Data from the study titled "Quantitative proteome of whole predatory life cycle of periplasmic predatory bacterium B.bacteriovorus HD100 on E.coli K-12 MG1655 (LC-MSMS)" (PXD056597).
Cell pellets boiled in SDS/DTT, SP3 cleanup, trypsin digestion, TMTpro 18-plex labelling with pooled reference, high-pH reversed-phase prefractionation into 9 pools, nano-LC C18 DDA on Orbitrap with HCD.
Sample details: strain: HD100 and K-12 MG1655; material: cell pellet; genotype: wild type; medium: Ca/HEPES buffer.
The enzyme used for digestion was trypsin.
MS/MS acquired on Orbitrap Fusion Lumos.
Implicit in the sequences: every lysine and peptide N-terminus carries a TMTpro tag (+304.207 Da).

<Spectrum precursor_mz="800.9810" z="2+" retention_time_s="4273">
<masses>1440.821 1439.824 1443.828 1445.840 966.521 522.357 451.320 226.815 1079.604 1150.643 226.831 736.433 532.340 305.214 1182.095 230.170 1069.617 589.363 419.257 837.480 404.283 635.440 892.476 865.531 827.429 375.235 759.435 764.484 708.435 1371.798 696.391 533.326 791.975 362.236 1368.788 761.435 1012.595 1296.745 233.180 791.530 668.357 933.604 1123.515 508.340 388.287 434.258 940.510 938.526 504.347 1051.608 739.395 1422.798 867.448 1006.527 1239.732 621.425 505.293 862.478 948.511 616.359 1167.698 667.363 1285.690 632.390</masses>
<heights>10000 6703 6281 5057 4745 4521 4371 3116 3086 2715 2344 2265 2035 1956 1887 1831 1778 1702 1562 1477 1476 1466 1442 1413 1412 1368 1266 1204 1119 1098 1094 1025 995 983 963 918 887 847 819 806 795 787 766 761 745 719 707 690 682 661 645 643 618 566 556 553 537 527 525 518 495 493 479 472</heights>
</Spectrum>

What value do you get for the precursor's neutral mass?
Neutral mass: 1599.947 Da; formula: (m/z − 1.00728) × 2.

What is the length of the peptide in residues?
10 residues long.

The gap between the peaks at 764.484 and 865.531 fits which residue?
The interval measures 101.047 and matches threonine (T), residue mass 101.048.

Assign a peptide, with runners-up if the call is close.
* GGLGFTEIAK	99%

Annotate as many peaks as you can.
intact tag (305.214), b1 (362.236), b2 (419.257), y1 (451.320), a3 (504.347), y2 (522.357), b3 (532.340), b4 (589.363), y3 (635.440), a5 (708.435), b5 (736.433), y4 (764.484), prec-18^2 (791.975), b6 (837.480), y5 (865.531), a7 (938.526), b7-18 (948.511), b7 (966.521), y6 (1012.595), y7-18 (1051.608), y7 (1069.617), b8 (1079.604), b9 (1150.643), y9 (1239.732)
Likely interfering peptide: VEYMLQSQINPQLAGHGGR [z=3] - b2 (533.326), y7 (667.363), b3 (696.391), b4 (827.429), y9 (892.476), b5 (940.510)